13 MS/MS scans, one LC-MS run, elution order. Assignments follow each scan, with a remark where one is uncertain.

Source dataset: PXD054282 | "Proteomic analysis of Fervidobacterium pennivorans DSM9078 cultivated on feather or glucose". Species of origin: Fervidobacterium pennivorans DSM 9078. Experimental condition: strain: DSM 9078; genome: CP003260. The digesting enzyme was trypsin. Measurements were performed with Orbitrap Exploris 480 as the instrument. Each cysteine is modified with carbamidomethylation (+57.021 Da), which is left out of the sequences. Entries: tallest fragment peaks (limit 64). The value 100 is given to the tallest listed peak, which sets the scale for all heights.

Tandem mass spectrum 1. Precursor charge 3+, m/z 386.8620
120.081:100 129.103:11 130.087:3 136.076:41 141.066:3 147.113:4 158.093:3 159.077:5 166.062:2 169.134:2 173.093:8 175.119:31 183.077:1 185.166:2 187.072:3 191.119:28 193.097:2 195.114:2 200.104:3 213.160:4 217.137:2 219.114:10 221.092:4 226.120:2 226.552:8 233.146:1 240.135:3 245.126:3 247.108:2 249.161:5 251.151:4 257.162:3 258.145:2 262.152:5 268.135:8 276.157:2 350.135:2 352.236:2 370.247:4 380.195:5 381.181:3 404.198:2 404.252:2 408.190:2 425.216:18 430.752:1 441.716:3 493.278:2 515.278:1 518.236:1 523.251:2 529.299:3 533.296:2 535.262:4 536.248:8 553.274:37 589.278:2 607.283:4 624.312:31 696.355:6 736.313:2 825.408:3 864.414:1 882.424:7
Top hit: LYGEYEKEK
Chance of being right: 99%
Competing matches: n/a
Explained intensity: 20%
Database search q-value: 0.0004
Ions assigned:
120.081 100 ?
129.103 11 y1-H2O
130.087 3 y1-NH3
136.076 41 Imm-Y
141.066 3 ?
147.113 4 y1
158.093 3 ?
159.077 5 ?
166.062 2 ?
169.134 2 ?
173.093 8 ?
175.119 31 ?
183.077 1 ?
185.166 2 ?
187.072 3 ?
191.119 28 ?
193.097 2 ?
195.114 2 ?
200.104 3 ?
213.160 4 ?
217.137 2 ?
219.114 10 ?
221.092 4 ?
226.120 2 ?
226.552 8 ?
233.146 1 ?
240.135 3 ?
245.126 3 ?
247.108 2 ?
249.161 5 a2
251.151 4 ?
257.162 3 ?
258.145 2 y2-H2O
262.152 5 ?
268.135 8 ?
276.157 2 y2
350.135 2 ?
352.236 2 ?
370.247 4 ?
380.195 5 ?
381.181 3 ?
404.198 2 y6-H2O++
404.252 2 y3
408.190 2 ?
425.216 18 ?
430.752 1 ?
441.716 3 y7++
493.278 2 ?
515.278 1 ?
518.236 1 ?
523.251 2 y8++
529.299 3 ?
533.296 2 y4
535.262 4 ?
536.248 8 ?
553.274 37 ?
589.278 2 ?
607.283 4 ?
624.312 31 ?
696.355 6 y5
736.313 2 ?
825.408 3 y6
864.414 1 y7-H2O
882.424 7 y7

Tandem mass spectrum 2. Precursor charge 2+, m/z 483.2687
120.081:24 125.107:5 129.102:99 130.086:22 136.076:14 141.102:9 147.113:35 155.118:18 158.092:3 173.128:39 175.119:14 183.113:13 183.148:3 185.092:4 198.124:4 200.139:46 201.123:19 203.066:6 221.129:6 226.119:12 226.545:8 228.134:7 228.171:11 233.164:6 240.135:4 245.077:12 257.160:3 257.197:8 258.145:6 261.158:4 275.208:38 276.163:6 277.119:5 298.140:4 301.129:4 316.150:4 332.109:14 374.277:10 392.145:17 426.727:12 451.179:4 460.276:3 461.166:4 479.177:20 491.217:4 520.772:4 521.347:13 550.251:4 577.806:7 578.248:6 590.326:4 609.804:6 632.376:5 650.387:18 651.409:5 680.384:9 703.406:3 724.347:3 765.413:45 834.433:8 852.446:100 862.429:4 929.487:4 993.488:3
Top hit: LSDEFVKK
Chance of being right: 99%
Competing matches: n/a
Explained intensity: 70%
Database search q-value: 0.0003
Ions assigned:
120.081 24 Imm-F
125.107 5 ?
129.102 99 y1-H2O
130.086 22 y1-NH3
136.076 14 ?
141.102 9 ?
147.113 35 y1
155.118 18 ?
158.092 3 ?
173.128 39 a2
175.119 14 ?
183.113 13 b2-H2O
183.148 3 ?
185.092 4 ?
198.124 4 ?
200.139 46 ?
201.123 19 b2
203.066 6 int SD
221.129 6 ?
226.119 12 ?
226.545 8 ?
228.134 7 ?
228.171 11 int VK
233.164 6 ?
240.135 4 ?
245.077 12 int DE
257.160 3 ?
257.197 8 y2-H2O
258.145 6 ?
261.158 4 ?
275.208 38 y2
276.163 6 ?
277.119 5 int EF
298.140 4 b3-H2O
301.129 4 ?
316.150 4 b3
332.109 14 int SDE
374.277 10 y3
392.145 17 int DEF
426.727 12 y7++
451.179 4 ?
460.276 3 ?
461.166 4 ?
479.177 20 int SDEF
491.217 4 int DEFV
520.772 4 ?
521.347 13 y4
550.251 4 ?
577.806 7 ?
578.248 6 ?
590.326 4 ?
609.804 6 ?
632.376 5 y5-H2O
650.387 18 y5
651.409 5 ?
680.384 9 ?
703.406 3 ?
724.347 3 ?
765.413 45 y6
834.433 8 y7-H2O
852.446 100 y7
862.429 4 ?
929.487 4 ?
993.488 3 ?

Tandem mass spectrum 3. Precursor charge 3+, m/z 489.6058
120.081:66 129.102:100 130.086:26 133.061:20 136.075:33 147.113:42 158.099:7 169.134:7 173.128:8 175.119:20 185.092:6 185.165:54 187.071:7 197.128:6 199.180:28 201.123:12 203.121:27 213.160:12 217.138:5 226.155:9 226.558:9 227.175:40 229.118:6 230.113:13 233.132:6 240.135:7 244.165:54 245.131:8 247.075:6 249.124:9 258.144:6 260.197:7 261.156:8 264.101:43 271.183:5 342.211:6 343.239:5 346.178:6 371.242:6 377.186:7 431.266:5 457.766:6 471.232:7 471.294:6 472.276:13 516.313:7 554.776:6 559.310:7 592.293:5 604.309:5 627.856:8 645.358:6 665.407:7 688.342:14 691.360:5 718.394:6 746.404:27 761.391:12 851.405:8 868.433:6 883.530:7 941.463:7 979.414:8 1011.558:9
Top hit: RITMGEYKEVLK
Chance of being right: 99%
Competing matches: n/a
Explained intensity: 27%
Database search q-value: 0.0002
Ions assigned:
120.081 66 ?
129.102 100 y1-H2O
130.086 26 y1-NH3
133.061 20 ?
136.075 33 Imm-Y
147.113 42 y1
158.099 7 ?
169.134 7 ?
173.128 8 ?
175.119 20 ?
185.092 6 ?
185.165 54 ?
187.071 7 ?
197.128 6 ?
199.180 28 ?
201.123 12 ?
203.121 27 ?
213.160 12 ?
217.138 5 ?
226.155 9 ?
226.558 9 ?
227.175 40 ?
229.118 6 ?
230.113 13 ?
233.132 6 ?
240.135 7 ?
244.165 54 ?
245.131 8 ?
247.075 6 ?
249.124 9 ?
258.144 6 ?
260.197 7 y2
261.156 8 ?
264.101 43 ?
271.183 5 ?
342.211 6 ?
343.239 5 a3
346.178 6 ?
371.242 6 b3
377.186 7 ?
431.266 5 ?
457.766 6 ?
471.232 7 ?
471.294 6 ?
472.276 13 ?
516.313 7 ?
554.776 6 b9++
559.310 7 b5
592.293 5 ?
604.309 5 b10++
627.856 8 ?
645.358 6 ?
665.407 7 ?
688.342 14 b6
691.360 5 ?
718.394 6 ?
746.404 27 ?
761.391 12 ?
851.405 8 b7
868.433 6 ?
883.530 7 ?
941.463 7 ?
979.414 8 ?
1011.558 9 ?

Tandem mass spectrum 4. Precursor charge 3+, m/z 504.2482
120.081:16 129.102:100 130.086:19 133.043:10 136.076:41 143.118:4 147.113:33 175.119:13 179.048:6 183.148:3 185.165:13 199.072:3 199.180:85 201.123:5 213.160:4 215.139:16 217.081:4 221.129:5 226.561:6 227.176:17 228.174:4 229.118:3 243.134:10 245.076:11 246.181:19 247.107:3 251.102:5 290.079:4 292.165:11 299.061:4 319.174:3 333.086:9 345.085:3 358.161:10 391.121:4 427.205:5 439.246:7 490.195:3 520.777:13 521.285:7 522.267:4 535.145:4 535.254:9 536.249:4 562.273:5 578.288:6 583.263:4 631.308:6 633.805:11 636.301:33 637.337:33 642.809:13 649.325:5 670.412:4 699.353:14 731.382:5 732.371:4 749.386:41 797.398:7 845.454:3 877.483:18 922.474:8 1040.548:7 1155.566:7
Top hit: LIDSCGDIPLHDR
Chance of being right: 90%
Competing matches: n/a
Explained intensity: 23%
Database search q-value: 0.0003
Ions assigned:
120.081 16 ?
129.102 100 ?
130.086 19 ?
133.043 10 Imm-C(cam)
136.076 41 ?
143.118 4 ?
147.113 33 ?
175.119 13 y1
179.048 6 ?
183.148 3 ?
185.165 13 ?
199.072 3 ?
199.180 85 a2
201.123 5 ?
213.160 4 ?
215.139 16 ?
217.081 4 ?
221.129 5 ?
226.561 6 ?
227.176 17 b2
228.174 4 ?
229.118 3 ?
243.134 10 ?
245.076 11 ?
246.181 19 ?
247.107 3 ?
251.102 5 ?
290.079 4 ?
292.165 11 ?
299.061 4 ?
319.174 3 y5++
333.086 9 int CGD
345.085 3 ?
358.161 10 ?
391.121 4 ?
427.205 5 y3
439.246 7 ?
490.195 3 ?
520.777 13 ?
521.285 7 ?
522.267 4 ?
535.145 4 ?
535.254 9 ?
536.249 4 ?
562.273 5 ?
578.288 6 ?
583.263 4 ?
631.308 6 ?
633.805 11 ?
636.301 33 ?
637.337 33 y5
642.809 13 ?
649.325 5 ?
670.412 4 ?
699.353 14 ?
731.382 5 ?
732.371 4 ?
749.386 41 ?
797.398 7 ?
845.454 3 ?
877.483 18 ?
922.474 8 y8
1040.548 7 ?
1155.566 7 ?
Likely co-fragmented peptide: IIEDYKITCEVK [z=3] - y1 147.113, y2 246.181, y4 535.254, y5 636.301, y6 749.386, y7 877.483, y8 1040.548, y9 1155.566

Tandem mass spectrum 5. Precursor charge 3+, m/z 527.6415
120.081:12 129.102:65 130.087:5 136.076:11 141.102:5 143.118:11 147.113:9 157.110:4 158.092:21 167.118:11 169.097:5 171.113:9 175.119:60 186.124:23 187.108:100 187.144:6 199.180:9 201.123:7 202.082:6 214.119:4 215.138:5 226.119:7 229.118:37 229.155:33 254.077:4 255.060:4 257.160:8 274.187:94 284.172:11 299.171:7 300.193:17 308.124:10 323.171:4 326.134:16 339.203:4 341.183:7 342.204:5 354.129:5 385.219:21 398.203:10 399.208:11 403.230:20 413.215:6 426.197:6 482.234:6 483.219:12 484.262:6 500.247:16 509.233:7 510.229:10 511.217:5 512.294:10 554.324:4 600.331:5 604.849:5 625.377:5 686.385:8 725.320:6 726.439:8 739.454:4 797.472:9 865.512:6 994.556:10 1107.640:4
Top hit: ILKNESVATLLHSR
Chance of being right: 90%
Competing matches: n/a
Explained intensity: 15%
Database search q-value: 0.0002
Ions assigned:
120.081 12 ?
129.102 65 ?
130.087 5 ?
136.076 11 ?
141.102 5 ?
143.118 11 ?
147.113 9 ?
157.110 4 ?
158.092 21 y1-NH3
167.118 11 ?
169.097 5 ?
171.113 9 ?
175.119 60 y1
186.124 23 ?
187.108 100 ?
187.144 6 ?
199.180 9 a2
201.123 7 ?
202.082 6 ?
214.119 4 ?
215.138 5 ?
226.119 7 ?
229.118 37 ?
229.155 33 ?
254.077 4 ?
255.060 4 ?
257.160 8 ?
274.187 94 ?
284.172 11 ?
299.171 7 ?
300.193 17 ?
308.124 10 ?
323.171 4 ?
326.134 16 ?
339.203 4 ?
341.183 7 ?
342.204 5 ?
354.129 5 ?
385.219 21 ?
398.203 10 ?
399.208 11 y3
403.230 20 ?
413.215 6 ?
426.197 6 ?
482.234 6 ?
483.219 12 ?
484.262 6 ?
500.247 16 ?
509.233 7 ?
510.229 10 ?
511.217 5 ?
512.294 10 y4
554.324 4 ?
600.331 5 ?
604.849 5 ?
625.377 5 y5
686.385 8 ?
725.320 6 ?
726.439 8 y6
739.454 4 ?
797.472 9 y7
865.512 6 ?
994.556 10 ?
1107.640 4 ?

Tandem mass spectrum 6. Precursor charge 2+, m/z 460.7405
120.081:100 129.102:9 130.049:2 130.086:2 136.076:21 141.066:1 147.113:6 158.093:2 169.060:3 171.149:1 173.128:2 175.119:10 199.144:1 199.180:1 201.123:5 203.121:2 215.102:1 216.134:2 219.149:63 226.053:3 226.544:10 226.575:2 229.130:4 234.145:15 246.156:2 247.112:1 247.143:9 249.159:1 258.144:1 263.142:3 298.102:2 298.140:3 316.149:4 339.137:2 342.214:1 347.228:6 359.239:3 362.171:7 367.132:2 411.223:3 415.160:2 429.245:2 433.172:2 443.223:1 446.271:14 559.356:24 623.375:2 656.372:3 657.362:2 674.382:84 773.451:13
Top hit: [-17.0265]-QGEYLISK
Chance of being right: 90%
Competing matches: n/a
Explained intensity: 15%
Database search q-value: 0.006
Ions assigned:
120.081 100 ?
129.102 9 y1-H2O
130.049 2 ?
130.086 2 y1-NH3
136.076 21 Imm-Y
141.066 1 a2
147.113 6 y1
158.093 2 ?
169.060 3 b2
171.149 1 ?
173.128 2 ?
175.119 10 ?
199.144 1 ?
199.180 1 ?
201.123 5 ?
203.121 2 ?
215.102 1 ?
216.134 2 y2-H2O
219.149 63 ?
226.053 3 ?
226.544 10 ?
226.575 2 ?
229.130 4 ?
234.145 15 y2
246.156 2 ?
247.112 1 ?
247.143 9 ?
249.159 1 ?
258.144 1 ?
263.142 3 ?
298.102 2 b3
298.140 3 ?
316.149 4 ?
339.137 2 ?
342.214 1 ?
347.228 6 y3
359.239 3 ?
362.171 7 ?
367.132 2 ?
411.223 3 ?
415.160 2 ?
429.245 2 ?
433.172 2 ?
443.223 1 ?
446.271 14 ?
559.356 24 ?
623.375 2 y5
656.372 3 ?
657.362 2 ?
674.382 84 ?
773.451 13 ?
Likely co-fragmented peptide: FVDLSIAR [z=2] - y1 175.119, y2 246.156, b2 247.143, y3 359.239, b3 362.171, y4 446.271, y5 559.356, y6 674.382, y7 773.451

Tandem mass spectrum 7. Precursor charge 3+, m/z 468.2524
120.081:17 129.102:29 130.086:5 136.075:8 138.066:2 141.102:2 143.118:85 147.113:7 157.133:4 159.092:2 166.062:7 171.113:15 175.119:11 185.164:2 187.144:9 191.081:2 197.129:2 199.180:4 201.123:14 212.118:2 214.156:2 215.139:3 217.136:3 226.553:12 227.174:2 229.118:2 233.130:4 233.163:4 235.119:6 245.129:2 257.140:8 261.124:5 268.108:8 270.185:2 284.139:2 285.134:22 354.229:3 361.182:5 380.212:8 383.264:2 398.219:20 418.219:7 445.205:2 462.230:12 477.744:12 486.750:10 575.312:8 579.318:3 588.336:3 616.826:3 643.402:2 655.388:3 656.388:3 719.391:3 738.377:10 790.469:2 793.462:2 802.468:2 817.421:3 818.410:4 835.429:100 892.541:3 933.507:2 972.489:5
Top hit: GLLFHPYITGER
Chance of being right: 99%
Competing matches: n/a
Explained intensity: 72%
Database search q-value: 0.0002
Ions assigned:
120.081 17 Imm-F
129.102 29 ?
130.086 5 ?
136.075 8 Imm-Y
138.066 2 ?
141.102 2 ?
143.118 85 a2
147.113 7 ?
157.133 4 ?
159.092 2 ?
166.062 7 ?
171.113 15 b2
175.119 11 y1
185.164 2 ?
187.144 9 int IT-CO
191.081 2 ?
197.129 2 int IT-H2O
199.180 4 int LL-CO
201.123 14 ?
212.118 2 ?
214.156 2 ?
215.139 3 int IT
217.136 3 ?
226.553 12 ?
227.174 2 int LL
229.118 2 ?
233.130 4 int PY-CO
233.163 4 ?
235.119 6 int HP
245.129 2 ?
257.140 8 int FH-CO
261.124 5 int PY
268.108 8 ?
270.185 2 ?
284.139 2 ?
285.134 22 int FH
354.229 3 ?
361.182 5 y3
380.212 8 ?
383.264 2 ?
398.219 20 int LFH
418.219 7 y7++
445.205 2 y4-NH3
462.230 12 y4
477.744 12 y8-H2O++
486.750 10 y8++
575.312 8 y5
579.318 3 ?
588.336 3 ?
616.826 3 y10++
643.402 2 ?
655.388 3 ?
656.388 3 ?
719.391 3 ?
738.377 10 y6
790.469 2 ?
793.462 2 ?
802.468 2 ?
817.421 3 y7-H2O
818.410 4 y7-NH3
835.429 100 y7
892.541 3 ?
933.507 2 ?
972.489 5 y8

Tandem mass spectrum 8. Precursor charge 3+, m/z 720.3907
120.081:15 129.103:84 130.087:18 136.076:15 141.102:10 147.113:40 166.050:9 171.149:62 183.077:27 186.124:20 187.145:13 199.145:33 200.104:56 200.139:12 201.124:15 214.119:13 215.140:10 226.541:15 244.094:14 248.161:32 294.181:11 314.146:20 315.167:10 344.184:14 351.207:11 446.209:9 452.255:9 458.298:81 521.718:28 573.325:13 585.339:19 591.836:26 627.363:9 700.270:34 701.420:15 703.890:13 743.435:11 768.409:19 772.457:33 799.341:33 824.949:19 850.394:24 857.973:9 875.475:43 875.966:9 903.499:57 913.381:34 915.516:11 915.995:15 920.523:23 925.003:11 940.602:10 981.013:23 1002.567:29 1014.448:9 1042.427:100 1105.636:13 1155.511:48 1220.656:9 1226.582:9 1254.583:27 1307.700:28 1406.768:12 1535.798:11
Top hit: VVMDAEEAFNIVKKPLNNK
Chance of being right: 90%
Competing matches: n/a
Explained intensity: 21%
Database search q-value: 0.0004
Ions assigned:
120.081 15 Imm-F
129.103 84 y1-H2O
130.087 18 y1-NH3
136.076 15 ?
141.102 10 ?
147.113 40 y1
166.050 9 ?
171.149 62 a2
183.077 27 ?
186.124 20 ?
187.145 13 ?
199.145 33 b2
200.104 56 ?
200.139 12 ?
201.124 15 ?
214.119 13 ?
215.140 10 ?
226.541 15 ?
244.094 14 ?
248.161 32 ?
294.181 11 ?
314.146 20 ?
315.167 10 ?
344.184 14 ?
351.207 11 ?
446.209 9 ?
452.255 9 ?
458.298 81 ?
521.718 28 ?
573.325 13 ?
585.339 19 y5
591.836 26 ?
627.363 9 ?
700.270 34 ?
701.420 15 ?
703.890 13 ?
743.435 11 ?
768.409 19 ?
772.457 33 ?
799.341 33 ?
824.949 19 ?
850.394 24 ?
857.973 9 y15++
875.475 43 ?
875.966 9 ?
903.499 57 ?
913.381 34 ?
915.516 11 ?
915.995 15 ?
920.523 23 ?
925.003 11 ?
940.602 10 y8
981.013 23 y17++
1002.567 29 ?
1014.448 9 ?
1042.427 100 ?
1105.636 13 ?
1155.511 48 ?
1220.656 9 ?
1226.582 9 ?
1254.583 27 ?
1307.700 28 ?
1406.768 12 ?
1535.798 11 ?

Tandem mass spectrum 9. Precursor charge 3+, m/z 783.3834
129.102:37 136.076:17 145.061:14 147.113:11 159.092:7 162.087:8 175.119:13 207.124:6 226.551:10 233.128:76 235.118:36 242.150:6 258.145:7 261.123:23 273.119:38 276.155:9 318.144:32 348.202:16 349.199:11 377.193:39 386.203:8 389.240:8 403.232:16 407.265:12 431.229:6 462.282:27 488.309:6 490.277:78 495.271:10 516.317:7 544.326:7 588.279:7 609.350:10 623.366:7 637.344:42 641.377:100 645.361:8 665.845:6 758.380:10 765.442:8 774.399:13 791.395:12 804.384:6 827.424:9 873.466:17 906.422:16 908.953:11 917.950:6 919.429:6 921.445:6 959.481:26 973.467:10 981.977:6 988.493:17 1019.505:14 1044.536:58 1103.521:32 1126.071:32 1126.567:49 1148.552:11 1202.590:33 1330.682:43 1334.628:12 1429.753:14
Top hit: SGQIQEVGSKWEIDGMDVIEK
Chance of being right: 99%
Competing matches: n/a
Explained intensity: 18%
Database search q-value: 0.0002
Ions assigned:
129.102 37 y1-H2O
136.076 17 ?
145.061 14 b2
147.113 11 y1
159.092 7 Imm-W
162.087 8 ?
175.119 13 ?
207.124 6 ?
226.551 10 ?
233.128 76 ?
235.118 36 ?
242.150 6 ?
258.145 7 y2-H2O
261.123 23 ?
273.119 38 b3
276.155 9 y2
318.144 32 ?
348.202 16 ?
349.199 11 ?
377.193 39 ?
386.203 8 b4
389.240 8 y3
403.232 16 ?
407.265 12 ?
431.229 6 ?
462.282 27 ?
488.309 6 y4
490.277 78 ?
495.271 10 ?
516.317 7 ?
544.326 7 ?
588.279 7 ?
609.350 10 ?
623.366 7 ?
637.344 42 ?
641.377 100 ?
645.361 8 ?
665.845 6 ?
758.380 10 ?
765.442 8 ?
774.399 13 ?
791.395 12 y7
804.384 6 ?
827.424 9 ?
873.466 17 ?
906.422 16 y8
908.953 11 ?
917.950 6 y16++
919.429 6 ?
921.445 6 ?
959.481 26 ?
973.467 10 y17-NH3++
981.977 6 y17++
988.493 17 ?
1019.505 14 y9
1044.536 58 ?
1103.521 32 ?
1126.071 32 ?
1126.567 49 ?
1148.552 11 y10
1202.590 33 ?
1330.682 43 ?
1334.628 12 y11
1429.753 14 ?

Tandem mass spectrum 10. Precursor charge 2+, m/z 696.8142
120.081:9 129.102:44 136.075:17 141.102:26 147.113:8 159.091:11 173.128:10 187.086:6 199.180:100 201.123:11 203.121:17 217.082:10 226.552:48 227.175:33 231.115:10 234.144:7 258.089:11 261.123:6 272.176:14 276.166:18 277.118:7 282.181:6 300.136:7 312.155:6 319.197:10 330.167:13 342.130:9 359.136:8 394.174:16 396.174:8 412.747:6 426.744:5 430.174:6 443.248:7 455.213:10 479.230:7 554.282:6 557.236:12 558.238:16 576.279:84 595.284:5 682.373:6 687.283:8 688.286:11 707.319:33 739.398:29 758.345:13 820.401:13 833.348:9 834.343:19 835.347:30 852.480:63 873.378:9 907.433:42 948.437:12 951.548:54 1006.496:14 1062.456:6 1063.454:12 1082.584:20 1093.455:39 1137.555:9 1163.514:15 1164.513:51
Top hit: LWGYDYFGDTR
Chance of being right: 90%
Competing matches: n/a
Explained intensity: 11%
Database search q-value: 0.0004
Ions assigned:
120.081 9 Imm-F
129.102 44 ?
136.075 17 Imm-Y
141.102 26 ?
147.113 8 ?
159.091 11 Imm-W
173.128 10 ?
187.086 6 ?
199.180 100 ?
201.123 11 ?
203.121 17 ?
217.082 10 ?
226.552 48 ?
227.175 33 ?
231.115 10 ?
234.144 7 ?
258.089 11 ?
261.123 6 ?
272.176 14 a2
276.166 18 y2
277.118 7 ?
282.181 6 ?
300.136 7 ?
312.155 6 ?
319.197 10 ?
330.167 13 ?
342.130 9 ?
359.136 8 ?
394.174 16 ?
396.174 8 ?
412.747 6 ?
426.744 5 ?
430.174 6 ?
443.248 7 ?
455.213 10 ?
479.230 7 ?
554.282 6 ?
557.236 12 ?
558.238 16 ?
576.279 84 ?
595.284 5 y5
682.373 6 ?
687.283 8 ?
688.286 11 ?
707.319 33 ?
739.398 29 ?
758.345 13 y6
820.401 13 ?
833.348 9 ?
834.343 19 ?
835.347 30 ?
852.480 63 ?
873.378 9 y7
907.433 42 ?
948.437 12 ?
951.548 54 ?
1006.496 14 ?
1062.456 6 ?
1063.454 12 ?
1082.584 20 ?
1093.455 39 y9
1137.555 9 ?
1163.514 15 ?
1164.513 51 ?
Likely co-fragmented peptide: IGVKPEDIVMVSIMPCTAK [z=3] - y1 147.113, y3 319.197, y4 479.230, y5 576.279, y6 707.319, b7 739.398, y7 820.401, b8 852.480, y8 907.433, b9 951.548, b10 1082.584

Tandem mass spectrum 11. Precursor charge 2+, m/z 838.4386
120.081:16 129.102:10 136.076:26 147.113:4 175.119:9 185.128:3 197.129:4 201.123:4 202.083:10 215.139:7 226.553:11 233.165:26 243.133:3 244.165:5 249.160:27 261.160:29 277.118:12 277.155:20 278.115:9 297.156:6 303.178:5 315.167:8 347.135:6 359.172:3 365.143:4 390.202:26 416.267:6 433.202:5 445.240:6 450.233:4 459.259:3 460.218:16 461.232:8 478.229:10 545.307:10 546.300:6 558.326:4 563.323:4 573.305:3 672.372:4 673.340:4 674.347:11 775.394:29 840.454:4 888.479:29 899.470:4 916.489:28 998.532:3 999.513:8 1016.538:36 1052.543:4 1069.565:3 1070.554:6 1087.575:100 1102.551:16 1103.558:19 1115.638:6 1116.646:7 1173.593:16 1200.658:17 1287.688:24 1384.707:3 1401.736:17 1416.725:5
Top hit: IFEIAGEPFNLNSPK
Chance of being right: 99%
Competing matches: n/a
Explained intensity: 30%
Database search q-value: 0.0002
Ions assigned:
120.081 16 Imm-F
129.102 10 y1-H2O
136.076 26 ?
147.113 4 y1
175.119 9 ?
185.128 3 ?
197.129 4 ?
201.123 4 ?
202.083 10 ?
215.139 7 ?
226.553 11 ?
233.165 26 a2
243.133 3 ?
244.165 5 y2
249.160 27 ?
261.160 29 b2
277.118 12 ?
277.155 20 ?
278.115 9 ?
297.156 6 int LNS-H2O
303.178 5 ?
315.167 8 int LNS
347.135 6 ?
359.172 3 int PFN
365.143 4 ?
390.202 26 b3
416.267 6 ?
433.202 5 ?
445.240 6 y4
450.233 4 y8-NH3++
459.259 3 ?
460.218 16 ?
461.232 8 ?
478.229 10 ?
545.307 10 ?
546.300 6 ?
558.326 4 y5
563.323 4 ?
573.305 3 ?
672.372 4 y6
673.340 4 ?
674.347 11 ?
775.394 29 ?
840.454 4 ?
888.479 29 ?
899.470 4 y8-NH3
916.489 28 y8
998.532 3 ?
999.513 8 ?
1016.538 36 ?
1052.543 4 ?
1069.565 3 ?
1070.554 6 ?
1087.575 100 ?
1102.551 16 y10
1103.558 19 y10 isotope
1115.638 6 ?
1116.646 7 ?
1173.593 16 y11
1200.658 17 ?
1287.688 24 ?
1384.707 3 ?
1401.736 17 ?
1416.725 5 ?

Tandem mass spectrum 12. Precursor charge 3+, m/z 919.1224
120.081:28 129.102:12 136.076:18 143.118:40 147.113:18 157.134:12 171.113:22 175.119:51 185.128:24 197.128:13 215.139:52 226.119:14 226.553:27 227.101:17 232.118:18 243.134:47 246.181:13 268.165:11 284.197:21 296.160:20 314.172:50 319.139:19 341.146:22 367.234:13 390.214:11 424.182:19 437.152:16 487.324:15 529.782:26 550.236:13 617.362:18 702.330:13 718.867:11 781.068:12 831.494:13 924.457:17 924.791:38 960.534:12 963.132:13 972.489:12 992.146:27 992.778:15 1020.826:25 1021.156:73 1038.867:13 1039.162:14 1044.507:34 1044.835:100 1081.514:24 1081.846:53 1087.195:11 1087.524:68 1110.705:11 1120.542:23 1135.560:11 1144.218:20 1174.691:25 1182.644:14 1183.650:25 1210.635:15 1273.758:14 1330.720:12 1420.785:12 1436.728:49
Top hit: SMM[+15.9949]AILLNDTNVPESYETLGSQVVK
Chance of being right: 40%
Competing matches: SM[+15.9949]MAILLNDTNVPESYETLGSQVVK, 25%; SM[+15.9949]MALLLNDTNVPESYETLGSQVVK, 25%
Ions assigned (best match):
120.081 28 ?
129.102 12 y1-H2O
136.076 18 Imm-Y
143.118 40 ?
147.113 18 y1
157.134 12 ?
171.113 22 ?
175.119 51 ?
185.128 24 ?
197.128 13 ?
215.139 52 ?
226.119 14 ?
226.553 27 ?
227.101 17 ?
232.118 18 ?
243.134 47 ?
246.181 13 y2
268.165 11 ?
284.197 21 ?
296.160 20 ?
314.172 50 ?
319.139 19 ?
341.146 22 ?
367.234 13 ?
390.214 11 ?
424.182 19 ?
437.152 16 b4
487.324 15 ?
529.782 26 ?
550.236 13 b5
617.362 18 y6
702.330 13 ?
718.867 11 y13++
781.068 12 ?
831.494 13 y8
924.457 17 y17-H2O++
924.791 38 ?
960.534 12 y9
963.132 13 ?
972.489 12 ?
992.146 27 ?
992.778 15 ?
1020.826 25 ?
1021.156 73 ?
1038.867 13 ?
1039.162 14 ?
1044.507 34 ?
1044.835 100 ?
1081.514 24 ?
1081.846 53 ?
1087.195 11 ?
1087.524 68 ?
1110.705 11 ?
1120.542 23 ?
1135.560 11 ?
1144.218 20 ?
1174.691 25 ?
1182.644 14 ?
1183.650 25 ?
1210.635 15 y11
1273.758 14 ?
1330.720 12 ?
1420.785 12 ?
1436.728 49 y13
Likely co-fragmented peptide: FGNVM[+15.9949]VSNM[+15.9949]ILLGALVK [z=2] - b3 319.139, y5 487.324, y11 1174.691, y12 1273.758, y13 1420.785

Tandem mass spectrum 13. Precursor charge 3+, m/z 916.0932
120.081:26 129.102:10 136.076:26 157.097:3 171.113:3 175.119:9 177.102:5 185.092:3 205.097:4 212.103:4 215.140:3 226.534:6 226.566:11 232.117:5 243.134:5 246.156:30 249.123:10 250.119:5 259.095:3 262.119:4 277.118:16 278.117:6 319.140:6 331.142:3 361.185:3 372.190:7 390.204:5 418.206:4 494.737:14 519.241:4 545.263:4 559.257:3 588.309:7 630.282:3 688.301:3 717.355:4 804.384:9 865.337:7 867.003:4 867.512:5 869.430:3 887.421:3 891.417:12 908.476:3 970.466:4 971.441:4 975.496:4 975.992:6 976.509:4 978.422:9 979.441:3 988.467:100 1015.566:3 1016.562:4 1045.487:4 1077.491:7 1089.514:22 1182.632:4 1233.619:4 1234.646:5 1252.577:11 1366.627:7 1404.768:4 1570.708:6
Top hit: EFIEEGCIVVGFNYTPSSENIDAR
Chance of being right: 99%
Competing matches: n/a
Explained intensity: 79%
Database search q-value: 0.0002
Ions assigned:
120.081 26 Imm-F
129.102 10 int VG-CO
136.076 26 Imm-Y
157.097 3 int VG
171.113 3 ?
175.119 9 y1
177.102 5 int GF-CO
185.092 3 int PS
205.097 4 int GF
212.103 4 ?
215.140 3 int IE-CO
226.534 6 ?
226.566 11 ?
232.117 5 ?
243.134 5 int IE
246.156 30 y2
249.123 10 a2
250.119 5 ?
259.095 3 ?
262.119 4 int FN
277.118 16 b2
278.117 6 ?
319.140 6 int GFN
331.142 3 int GCI
361.185 3 y3
372.190 7 b3-H2O
390.204 5 b3
418.206 4 int VGFN
494.737 14 y9++
519.241 4 b4
545.263 4 y10++
559.257 3 ?
588.309 7 y5
630.282 3 b5-H2O
688.301 3 ?
717.355 4 y6
804.384 9 y7
865.337 7 b7
867.003 4 ?
867.512 5 ?
869.430 3 ?
887.421 3 ?
891.417 12 y8
908.476 3 ?
970.466 4 y9-H2O
971.441 4 y9-NH3
975.496 4 ?
975.992 6 ?
976.509 4 ?
978.422 9 b8
979.441 3 ?
988.467 100 y9
1015.566 3 ?
1016.562 4 ?
1045.487 4 ?
1077.491 7 b9
1089.514 22 y10
1182.632 4 ?
1233.619 4 ?
1234.646 5 ?
1252.577 11 y11
1366.627 7 y12
1404.768 4 ?
1570.708 6 y14